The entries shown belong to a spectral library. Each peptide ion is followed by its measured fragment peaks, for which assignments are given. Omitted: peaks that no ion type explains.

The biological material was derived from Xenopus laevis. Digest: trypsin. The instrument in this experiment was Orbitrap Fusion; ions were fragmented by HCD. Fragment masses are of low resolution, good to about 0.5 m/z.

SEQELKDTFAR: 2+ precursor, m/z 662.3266
m/z 175.1, Int. 83 y1 | m/z 189.1, Int. 75 a2 | m/z 217.1, Int. 43 b2 | m/z 345.1, Int. 31 b3
m/z 474.2, Int. 49 b4 | m/z 481.3, Int. 33 y8-H2O++ | m/z 494.2, Int. 49 y4 | m/z 554.5, Int. 70 y9++
m/z 609.3, Int. 100 y5 | m/z 737.3, Int. 87 y6 | m/z 738.4, Int. 39 y6 isotope | m/z 850.4, Int. 94 y7
m/z 979.4, Int. 82 y8 | m/z 980.5, Int. 55 y8 isotope | m/z 1089.4, Int. 32 y9-H2O | m/z 1107.5, Int. 44 y9
Confidence in the match: very likely, 90%